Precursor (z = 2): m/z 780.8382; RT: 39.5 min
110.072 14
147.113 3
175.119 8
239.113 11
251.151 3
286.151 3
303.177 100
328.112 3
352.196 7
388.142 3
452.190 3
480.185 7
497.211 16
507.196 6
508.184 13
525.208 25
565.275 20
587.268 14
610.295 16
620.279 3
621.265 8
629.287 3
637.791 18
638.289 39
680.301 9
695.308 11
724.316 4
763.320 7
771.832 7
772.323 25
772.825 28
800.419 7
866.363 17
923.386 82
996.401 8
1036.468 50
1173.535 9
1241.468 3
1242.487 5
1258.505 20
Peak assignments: 175.119 = y1; 303.177 = y2; 565.275 = y4; 680.301 = y5; 866.363 = y7; 923.386 = y8; 1036.468 = y9; 1173.535 = y10; 587.268 = y10(2+); 637.791 = y11(2+); 388.142 = b4; 525.208 = b5; 638.289 = b6; 695.308 = b7; 996.401 = b10; 1258.505 = b12; 286.151 = y2-NH3; 507.196 = b5-H2O; 508.184 = b5-NH3; 620.279 = b6-H2O; 621.265 = b6-NH3; 1241.468 = b12-NH3; 497.211 = a5; 610.295 = a6; 771.832 = precursor-H2O(2+); 772.323 = precursor-NH3(2+); 239.113 = int. TH; 251.151 = int. HL; 352.196 = int. THL; 110.072 = H immonium; 772.825 = precursor-NH3(2+)+i
Candidate sequences: {"NGDTHLGGEDFDQR": 0.99}
Molecular formula: C63H93N21O26
Precursor error: +1.1 ppm
Explained intensity: 94%
Protein match: Endoplasmic reticulum chaperone BiP (HSPA5, P11021)
Location: 248-261
Organism: Homo sapiens
Measured neutral mass: 1559.662 Da
Order not fixed by the main ion series: N1-D3, G8-E9, F11-D12

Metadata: In terms of species, the sample is from Homo sapiens. The sample: material: peripheral blood mononuclear cell nuclear extract; treatment: none (nuclear proteome); extract: nuclear extract, FASP digest; method: label-free, SAX fractionation; fraction: SAX pH 6. Acquired with HCD fragmentation.